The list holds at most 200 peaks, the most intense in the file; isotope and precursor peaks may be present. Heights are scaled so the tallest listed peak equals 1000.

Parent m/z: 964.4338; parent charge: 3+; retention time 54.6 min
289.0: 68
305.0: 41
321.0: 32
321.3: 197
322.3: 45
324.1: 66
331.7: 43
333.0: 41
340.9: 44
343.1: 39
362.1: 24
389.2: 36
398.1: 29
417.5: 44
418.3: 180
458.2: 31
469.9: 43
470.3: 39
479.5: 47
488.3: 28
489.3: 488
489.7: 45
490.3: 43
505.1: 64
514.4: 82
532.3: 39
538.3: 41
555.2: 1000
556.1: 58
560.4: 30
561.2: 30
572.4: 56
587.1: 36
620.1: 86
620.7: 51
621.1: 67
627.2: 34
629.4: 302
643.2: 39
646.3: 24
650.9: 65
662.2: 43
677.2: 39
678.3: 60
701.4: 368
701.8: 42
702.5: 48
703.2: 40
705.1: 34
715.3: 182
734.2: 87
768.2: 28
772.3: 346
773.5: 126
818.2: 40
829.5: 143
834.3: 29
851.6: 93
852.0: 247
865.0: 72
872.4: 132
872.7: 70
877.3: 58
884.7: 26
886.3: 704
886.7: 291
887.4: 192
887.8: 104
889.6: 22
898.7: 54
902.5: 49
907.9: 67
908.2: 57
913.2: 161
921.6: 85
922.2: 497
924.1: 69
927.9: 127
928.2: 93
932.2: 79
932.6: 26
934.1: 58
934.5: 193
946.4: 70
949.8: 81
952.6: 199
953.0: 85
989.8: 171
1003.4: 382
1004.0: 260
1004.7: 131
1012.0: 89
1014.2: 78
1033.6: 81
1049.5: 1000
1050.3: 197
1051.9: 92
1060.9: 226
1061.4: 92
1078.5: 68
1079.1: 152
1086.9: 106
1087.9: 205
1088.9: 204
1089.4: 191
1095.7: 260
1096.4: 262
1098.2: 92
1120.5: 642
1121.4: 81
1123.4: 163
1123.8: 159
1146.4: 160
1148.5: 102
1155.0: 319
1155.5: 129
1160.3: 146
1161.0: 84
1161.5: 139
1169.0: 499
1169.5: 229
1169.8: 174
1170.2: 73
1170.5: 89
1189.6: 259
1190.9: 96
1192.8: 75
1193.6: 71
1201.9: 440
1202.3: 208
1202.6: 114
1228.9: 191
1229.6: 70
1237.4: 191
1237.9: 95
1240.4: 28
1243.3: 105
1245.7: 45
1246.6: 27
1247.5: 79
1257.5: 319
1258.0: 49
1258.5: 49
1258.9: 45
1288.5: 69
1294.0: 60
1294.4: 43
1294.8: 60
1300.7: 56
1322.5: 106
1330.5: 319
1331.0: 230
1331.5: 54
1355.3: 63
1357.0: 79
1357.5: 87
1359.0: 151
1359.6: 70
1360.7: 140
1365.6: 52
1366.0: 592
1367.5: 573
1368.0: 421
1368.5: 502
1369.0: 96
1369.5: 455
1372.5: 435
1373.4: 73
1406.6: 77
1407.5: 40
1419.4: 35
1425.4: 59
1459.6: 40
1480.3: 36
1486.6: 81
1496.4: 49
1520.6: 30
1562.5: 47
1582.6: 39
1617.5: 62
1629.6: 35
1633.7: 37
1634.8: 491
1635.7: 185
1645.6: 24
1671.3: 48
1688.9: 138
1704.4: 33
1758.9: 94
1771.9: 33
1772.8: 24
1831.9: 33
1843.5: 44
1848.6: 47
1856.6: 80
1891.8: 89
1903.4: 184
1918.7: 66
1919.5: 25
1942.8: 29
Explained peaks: 458.2 [y4]; 555.2 [y5]; 715.3 [y6]; 772.3 [y7]; 886.3 [y8]; 1049.5 [y9]; 1120.5 [y10]; 1257.5 [y11]; 629.4 [y11++]; 1372.5 [y12]; 1645.6 [y14]; 852.0 [y15++]; 1096.4 [y19++]; 1201.9 [y21++]; 1237.4 [y22++]; 418.3 [b1]; 489.3 [b2]; 701.4 [b4]; 829.5 [b5]; 1189.6 [b8]; 1406.6 [b10]; 1634.8 [b12]; 1771.9 [b13]; 922.2 [b14++]; 1003.4 [b15++]; 1169.0 [b18++]; 1330.5 [b21++]; 1359.0 [b22++]; 538.3 [y5-NH3]; 1086.9 [y19-H2O++]; 1229.6 [b9-NH3]; 556.1 [y5 M+1]; 773.5 [y7 M+1]; 1050.3 [y9 M+1]; 1121.4 [y10 M+1]; 1373.4 [y12 M+1]; 1407.5 [b10 M+1]; 1635.7 [b12 M+1]; 1772.8 [b13 M+1]
Leading candidate: (tmtpro)-LAPDQEC(cam)AGC(cam)LDHAYNGC(cam)PPEGR - secure, 99%
Formula: C113[13C]7H184N34[15N]2O41S3
Precursor error: +1.3 ppm
Explained intensity: 41%
Bonds covered: 18 of 22
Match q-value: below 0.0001
From protein: PRL2-8 (KY5_2564, A0A291Q7K4)
Organism: Streptomyces formicae
Neutral mass: 2890.280 Da

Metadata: The sample comes from Streptomyces formicae. The sample: material: whole-cell biomass; medium: SFM agar; time: 5 days growth. Proteins were digested with trypsin. Instrument and fragmentation method: Orbitrap Eclipse, CID. Fragment m/z values are accurate only to about 0.5.